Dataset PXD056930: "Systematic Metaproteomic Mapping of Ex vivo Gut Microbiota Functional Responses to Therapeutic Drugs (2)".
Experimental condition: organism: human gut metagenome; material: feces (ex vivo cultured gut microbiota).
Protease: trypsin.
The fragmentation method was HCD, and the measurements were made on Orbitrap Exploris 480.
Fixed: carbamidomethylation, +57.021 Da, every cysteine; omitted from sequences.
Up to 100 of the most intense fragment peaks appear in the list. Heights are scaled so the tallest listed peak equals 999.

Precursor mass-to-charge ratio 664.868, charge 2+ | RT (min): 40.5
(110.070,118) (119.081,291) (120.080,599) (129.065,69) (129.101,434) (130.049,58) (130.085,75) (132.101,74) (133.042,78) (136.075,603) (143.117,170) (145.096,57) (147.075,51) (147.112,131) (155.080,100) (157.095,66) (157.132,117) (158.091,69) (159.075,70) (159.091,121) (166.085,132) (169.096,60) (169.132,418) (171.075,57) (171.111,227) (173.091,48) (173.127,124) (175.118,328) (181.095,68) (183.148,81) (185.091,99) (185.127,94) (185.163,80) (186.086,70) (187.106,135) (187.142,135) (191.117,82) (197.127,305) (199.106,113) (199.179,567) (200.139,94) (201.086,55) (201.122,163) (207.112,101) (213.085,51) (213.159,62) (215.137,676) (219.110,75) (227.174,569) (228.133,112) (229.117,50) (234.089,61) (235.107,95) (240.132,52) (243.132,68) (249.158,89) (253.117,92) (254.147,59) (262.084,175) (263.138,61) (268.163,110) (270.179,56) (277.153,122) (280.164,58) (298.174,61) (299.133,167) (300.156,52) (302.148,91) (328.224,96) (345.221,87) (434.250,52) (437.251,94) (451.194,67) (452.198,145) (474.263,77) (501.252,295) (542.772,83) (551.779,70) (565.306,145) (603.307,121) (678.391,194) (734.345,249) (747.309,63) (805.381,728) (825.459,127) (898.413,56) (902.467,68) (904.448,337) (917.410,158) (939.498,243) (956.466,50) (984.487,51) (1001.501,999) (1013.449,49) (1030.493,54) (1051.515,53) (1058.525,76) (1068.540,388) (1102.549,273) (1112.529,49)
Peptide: LLTPVAMEEGLR [almost certain, 99%]
PTMs: none
Elemental formula: C58H101N15O18S
Calculated mass: 1327.7170 Da
Explained intensity: 33%
Neutral mass: 1327.721 Da
Residues the ladder does not order: G10-L11
Marked peaks: 175.118 y1 +R, 345.221 y3 +GL, 474.263 y4 +E, 603.307 y5 +E, 734.345 y6 +M, 805.381 y7 +A, 904.448 y8 +V, 1001.501 y9 +P, 501.252 y9(2+), 1102.549 y10 +T, 551.779 y10(2+), 227.174 b2 +LL, 328.224 b3 +T, 158.091 y1-NH3, 542.772 y10-H2O(2+), 199.179 a2, 268.163 internal PVA, 280.164 internal TPV-H2O, 298.174 internal TPV